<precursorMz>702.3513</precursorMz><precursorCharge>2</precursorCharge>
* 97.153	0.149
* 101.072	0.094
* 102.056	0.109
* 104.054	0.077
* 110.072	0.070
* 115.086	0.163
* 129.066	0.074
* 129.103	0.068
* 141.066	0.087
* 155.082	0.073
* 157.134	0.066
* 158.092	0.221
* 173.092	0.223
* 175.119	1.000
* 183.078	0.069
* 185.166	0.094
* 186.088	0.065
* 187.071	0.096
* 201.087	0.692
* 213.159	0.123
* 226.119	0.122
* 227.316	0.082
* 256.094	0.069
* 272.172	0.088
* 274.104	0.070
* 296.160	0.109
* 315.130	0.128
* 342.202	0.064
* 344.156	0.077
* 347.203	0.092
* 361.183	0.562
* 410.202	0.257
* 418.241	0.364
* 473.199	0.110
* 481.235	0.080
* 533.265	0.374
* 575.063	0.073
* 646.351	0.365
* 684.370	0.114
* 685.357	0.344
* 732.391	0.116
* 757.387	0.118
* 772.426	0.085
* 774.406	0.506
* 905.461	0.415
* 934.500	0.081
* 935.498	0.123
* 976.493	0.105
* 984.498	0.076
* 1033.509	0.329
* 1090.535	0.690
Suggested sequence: EALGGAMQIDAATR (confidence 99%)
Modifications: none
Chemical formula: C57H98N18O21S
Monoisotopic mass: 1402.6875 Da
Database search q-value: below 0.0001
Protein: DNA mismatch repair protein MutS (mutS, A1B095)
Position in protein: 260-273
Protein's organism: Paracoccus denitrificans
Residues whose order the peaks leave open: E1-A2, A12-T13
Fragment assignments:
* 97.153	0.149 n/a
* 101.072	0.094 imm. Q
* 102.056	0.109 a1
* 104.054	0.077 imm. M
* 110.072	0.070 n/a
* 115.086	0.163 n/a
* 129.066	0.074 int GA
* 129.103	0.068 n/a
* 141.066	0.087 n/a
* 155.082	0.073 n/a
* 157.134	0.066 n/a
* 158.092	0.221 y1-NH3
* 173.092	0.223 a2
* 175.119	1.000 y1
* 183.078	0.069 b2-H2O
* 185.166	0.094 n/a
* 186.088	0.065 int GGA
* 187.071	0.096 int DA
* 201.087	0.692 b2
* 213.159	0.123 n/a
* 226.119	0.122 n/a
* 227.316	0.082 n/a
* 256.094	0.069 n/a
* 272.172	0.088 n/a
* 274.104	0.070 n/a
* 296.160	0.109 b3-H2O
* 315.130	0.128 n/a
* 342.202	0.064 n/a
* 344.156	0.077 n/a
* 347.203	0.092 y3
* 361.183	0.562 n/a
* 410.202	0.257 b5-H2O
* 418.241	0.364 y4
* 473.199	0.110 n/a
* 481.235	0.080 b6-H2O
* 533.265	0.374 y5
* 575.063	0.073 n/a
* 646.351	0.365 y6
* 684.370	0.114 n/a
* 685.357	0.344 n/a
* 732.391	0.116 n/a
* 757.387	0.118 y7-NH3
* 772.426	0.085 n/a
* 774.406	0.506 y7
* 905.461	0.415 y8
* 934.500	0.081 n/a
* 935.498	0.123 n/a
* 976.493	0.105 y9
* 984.498	0.076 n/a
* 1033.509	0.329 y10
* 1090.535	0.690 y11

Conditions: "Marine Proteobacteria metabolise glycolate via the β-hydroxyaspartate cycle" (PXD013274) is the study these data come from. Taxonomy: Paracoccus denitrificans PD1222. Mid-exponential cells in minimal medium with succinate or glycolate; SDS lysis with heat and sonication, TCEP reduction, iodoacetamide alkylation, SP3 cleanup, trypsin digestion, C18 desalting; LC-MS/MS on Q Exactive. Sample conditions: strain: PD1222; material: cells; time: mid-exponential phase; extract: SDS lysate, tryptic peptides (SP3). Peptides were produced with trypsin as the protease. Instrument | Q Exactive.